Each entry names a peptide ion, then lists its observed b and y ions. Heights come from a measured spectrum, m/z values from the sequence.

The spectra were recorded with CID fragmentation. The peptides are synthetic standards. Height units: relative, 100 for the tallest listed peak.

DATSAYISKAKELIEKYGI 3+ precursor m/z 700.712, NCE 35
240.644 : 2% <y4^2> | 288.119 : 5% <b3> | 352.187 : 3% <y3> |
361.708 : 1% <y6^2> | 375.151 : 2% <b4> | 446.188 : 4% <b5> |
480.282 : 9% <y4> | 546.819 : 7% <y9^2> | 568.801 : 1% <b11^2> |
582.337 : 7% <y10^2> | 609.324 : 31% <y5> | 633.322 : 44% <b12^2> |
646.385 : 10% <y11^2> | 689.901 : 22% <y12^2> | 722.336 : 28% <b7> |
746.443 : 43% <y13^2> | 809.368 : 3% <b8> | 810.928 : 4% <b15^2> |
827.974 : 97% <y14^2> | 835.492 : 20% <y7> | 863.493 : 62% <y15^2> |
874.975 : 17% <b16^2> | 907.009 : 100% <y16^2> | 937.463 : 3% <b9> |
956.507 : 9% <b17^2> | 957.533 : 77% <y17^2> | 964.535 : 17% <y8> |
985.017 : 8% <b18^2> | 1008.500 : 7% <b10> | 1092.630 : 3% <y9> |
1136.595 : 4% <b11> | 1163.667 : 2% <y10>

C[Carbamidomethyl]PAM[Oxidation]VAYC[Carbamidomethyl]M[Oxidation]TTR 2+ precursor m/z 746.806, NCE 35
258.091 : 4% <b2> | 276.167 : 4% <y2> | 329.128 : 15% <b3> |
377.214 : 6% <y3> | 459.694 : 11% <y7^2> | 476.163 : 19% <b4> |
509.228 : 2% <y8^2> | 524.250 : 9% <y4> | 575.232 : 28% <b5> |
582.746 : 15% <y9^2> | 618.265 : 17% <y10^2> | 646.269 : 19% <b6> |
666.791 : 19% <y11^2> | 684.280 : 45% <y5> | 809.332 : 9% <b7> |
847.344 : 77% <y6> | 918.381 : 100% <y7> | 969.363 : 4% <b8> |
1017.449 : 55% <y8> | 1164.485 : 23% <y9> | 1217.446 : 2% <b10> |
1235.522 : 11% <y10> | 1318.493 : 2% <b11>

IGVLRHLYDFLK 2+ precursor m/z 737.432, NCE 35
260.197 : 7% <y2> | 270.181 : 4% <b3> | 383.265 : 1% <b4> |
395.258 : 4% <b7^2> | 399.723 : 2% <y6^2> | 407.265 : 46% <y3> |
476.790 : 7% <b8^2> | 522.292 : 16% <y4> | 534.303 : 83% <b9^2> |
539.366 : 16% <b5> | 546.303 : 2% <y8^2> | 602.846 : 12% <y9^2> |
607.838 : 100% <b10^2> | 652.380 : 6% <y10^2> | 664.380 : 47% <b11^2> |
676.425 : 12% <b6> | 680.890 : 8% <y11^2> | 685.356 : 19% <y5> |
789.509 : 26% <b7> | 798.440 : 8% <y6> | 935.499 : 13% <y7> |
952.573 : 20% <b8> | 1067.600 : 98% <b9> | 1091.600 : 3% <y8> |
1204.684 : 2% <y9> | 1214.668 : 23% <b10> | 1327.752 : 24% <b11>

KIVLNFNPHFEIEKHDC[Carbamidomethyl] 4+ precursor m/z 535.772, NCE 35
242.186 : 4% <b2> | 341.255 : 11% <b3> | 344.640 : 4% <y5^2> |
358.229 : 4% <b6^2> | 359.827 : 2% <y8^3> | 405.513 : 5% <y9^3> |
431.134 : 9% <y3> | 454.339 : 12% <b4> | 465.703 : 4% <y7^2> |
475.879 : 5% <y11^3> | 524.901 : 2% <y12^3> | 559.229 : 9% <y4> |
562.916 : 7% <y13^3> | 568.382 : 14% <b5> | 570.651 : 2% <b14^3> |
605.840 : 4% <b10^2> | 607.767 : 20% <y9^2> | 616.337 : 4% <b15^3> |
656.293 : 100% <y10^2> | 670.362 : 23% <b11^2> | 688.272 : 11% <y5> |
713.314 : 38% <y11^2> | 715.450 : 27% <b6> | 726.904 : 7% <b12^2> |
786.849 : 45% <y12^2> | 791.425 : 11% <b13^2> | 801.356 : 5% <y6> |
829.493 : 11% <b7> | 843.870 : 80% <y13^2> | 900.412 : 86% <y14^2> |
926.546 : 4% <b8> | 930.399 : 4% <y7> | 949.946 : 7% <y15^2> |
1077.467 : 7% <y8>

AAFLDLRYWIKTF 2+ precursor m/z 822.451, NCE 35
267.134 : 3% <y2> | 290.150 : 3% <b3> | 395.229 : 12% <y3> |
429.231 : 2% <y6^2> | 508.313 : 5% <y4> | 518.261 : 3% <b5> |
563.824 : 3% <y8^2> | 568.798 : 6% <b9^2> | 621.338 : 2% <y9^2> |
625.340 : 4% <b10^2> | 631.345 : 2% <b6> | 677.880 : 3% <y10^2> |
689.388 : 3% <b11^2> | 694.392 : 3% <y5> | 739.911 : 100% <b12^2> |
751.414 : 10% <y11^2> | 786.932 : 1% <y12^2> | 787.446 : 10% <b7> |
857.456 : 3% <y6> | 950.509 : 12% <b8> | 1013.557 : 5% <y7> |
1126.641 : 14% <y8> | 1136.589 : 33% <b9> | 1241.668 : 6% <y9> |
1249.673 : 82% <b10> | 1354.752 : 2% <y10> | 1377.768 : 17% <b11>

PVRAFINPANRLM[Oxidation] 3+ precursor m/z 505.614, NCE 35
166.053 : 19% <y1> | 197.128 : 5% <b2> | 279.137 : 31% <y2> |
286.171 : 2% <b5^2> | 342.713 : 8% <b6^2> | 353.230 : 3% <b3> |
359.189 : 100% <y6^2> | 399.735 : 65% <b7^2> | 416.211 : 20% <y7^2> |
424.267 : 2% <b4> | 435.238 : 8% <y3> | 448.261 : 27% <b8^2> |
472.753 : 2% <y8^2> | 483.780 : 51% <b9^2> | 540.801 : 5% <b10^2> |
546.287 : 3% <y9^2> | 549.281 : 47% <y4> | 571.335 : 8% <b5> |
618.852 : 14% <b11^2> | 620.318 : 16% <y5> | 659.856 : 4% <y11^2> |
675.394 : 37% <b12^2> | 684.419 : 21% <b6> | 709.390 : 4% <y12^2> |
717.371 : 76% <y6> | 798.462 : 37% <b7> | 831.414 : 3% <y7>

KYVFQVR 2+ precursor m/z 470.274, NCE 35
175.119 : 2% <y1> | 274.187 : 4% <y2> | 275.161 : 9% <y4^2> |
292.166 : 6% <b2> | 391.234 : 5% <b3> | 402.246 : 4% <y3> |
538.302 : 1% <b4> | 549.314 : 26% <y4> | 648.383 : 60% <y5> |
765.429 : 3% <b6> | 811.446 : 100% <y6>

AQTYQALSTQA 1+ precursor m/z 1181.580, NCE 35
464.214 : 3% <b4> | 519.277 : 2% <y5> | 590.314 : 2% <y6> |
592.273 : 4% <b5> | 663.310 : 13% <b6> | 718.373 : 10% <y7> |
776.394 : 71% <b7> | 863.426 : 30% <b8> | 881.436 : 5% <y8> |
964.473 : 43% <b9> | 982.484 : 7% <y9> | 1092.532 : 100% <b10> |
1110.543 : 2% <y10>

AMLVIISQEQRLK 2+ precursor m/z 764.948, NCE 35
260.197 : 4% <y2> | 316.169 : 31% <b3> | 401.233 : 2% <y6^2> |
415.237 : 33% <b4> | 416.298 : 18% <y3> | 444.749 : 2% <y7^2> |
501.291 : 5% <y8^2> | 528.321 : 31% <b5> | 544.357 : 25% <y4> |
557.833 : 20% <y9^2> | 607.367 : 24% <y10^2> | 635.353 : 9% <b11^2> |
641.405 : 9% <b6> | 663.909 : 27% <y11^2> | 673.399 : 20% <y5> |
728.438 : 9% <b7> | 729.429 : 9% <y12^2> | 801.458 : 20% <y6> |
856.496 : 5% <b8> | 888.490 : 100% <y7> | 985.539 : 9% <b9> |
1001.574 : 76% <y8> | 1113.597 : 2% <b10> | 1114.658 : 55% <y9> |
1213.726 : 9% <y10> | 1269.698 : 11% <b11> | 1326.810 : 4% <y11> |
1382.782 : 13% <b12>